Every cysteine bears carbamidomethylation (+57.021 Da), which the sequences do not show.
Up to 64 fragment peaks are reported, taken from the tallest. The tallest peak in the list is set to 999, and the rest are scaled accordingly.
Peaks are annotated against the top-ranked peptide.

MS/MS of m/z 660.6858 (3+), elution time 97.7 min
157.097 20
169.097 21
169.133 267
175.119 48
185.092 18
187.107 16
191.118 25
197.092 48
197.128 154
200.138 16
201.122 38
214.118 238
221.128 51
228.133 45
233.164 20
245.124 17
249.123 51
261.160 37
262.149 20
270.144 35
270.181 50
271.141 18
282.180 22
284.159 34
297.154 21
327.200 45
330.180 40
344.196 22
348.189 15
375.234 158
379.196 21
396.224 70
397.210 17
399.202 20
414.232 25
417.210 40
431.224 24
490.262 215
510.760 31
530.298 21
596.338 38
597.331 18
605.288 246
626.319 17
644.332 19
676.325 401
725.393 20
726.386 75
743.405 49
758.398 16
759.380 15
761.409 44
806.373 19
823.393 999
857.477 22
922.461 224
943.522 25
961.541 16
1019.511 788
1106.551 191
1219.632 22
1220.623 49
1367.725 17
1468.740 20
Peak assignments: 175.119: y1 | 262.149: y2 | 375.234: y3 | 490.262: y4 | 605.288: y5 | 676.325: y6 | 823.393: y7 | 922.461: y8 | 1019.511: y9 | 1106.551: y10 | 1219.632: y11 | 214.118: b2 | 327.200: b3 | 414.232: b4 | 761.409: b7 | 961.541: b9 | 245.124: y2-NH3 | 806.373: y7-NH3 | 197.092: b2-NH3 | 396.224: b4-H2O | 397.210: b4-NH3 | 596.338: b6-H2O | 597.331: b6-NH3 | 743.405: b7-H2O | 857.477: b8-NH3 | 943.522: b9-H2O | 157.097: SP-CO internal | 169.097: SV-H2O internal | 169.133: PV-CO internal | 185.092: SP internal | 187.107: SV internal | 197.128: PV internal | 200.138: NL-CO internal | 201.122: LS internal | 221.128: TF-CO internal | 228.133: NL internal | 233.164: FL-CO internal | 249.123: TF internal | 261.160: FL internal | 284.159: SPV internal | 330.180: VTF-H2O internal | 344.196: PVF internal | 348.189: VTF internal
First choice: VNLSVTFLSPVFADDLSR, probability 0.99
PTMs: none | Elemental formula: C90H142N22O28 | Theoretical neutral mass: 1979.0364 Da | Precursor mass error: -0.4 ppm | Share of listed intensity explained: 89% | Bonds covered: 14 of 17 | Protein: Glutaminase GtaA (SMACR_06286, A0A8S8ZZ04) | Position in protein: 114-131 | Species: Sordaria macrospora | Neutral mass: 1979.036 Da | Order taken from the database: V1-N2, V5-F7

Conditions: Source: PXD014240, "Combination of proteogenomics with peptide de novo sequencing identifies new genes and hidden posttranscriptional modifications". The sample material stems from Sordaria macrospora. Sample details: strain: R19027 (wild type); genotype: wild type; genome: PRJNA391581; material: mycelium; time: 7 days; medium: BMM liquid medium; method: trypsin digestion, pH 8. Protein digestion was performed with trypsin.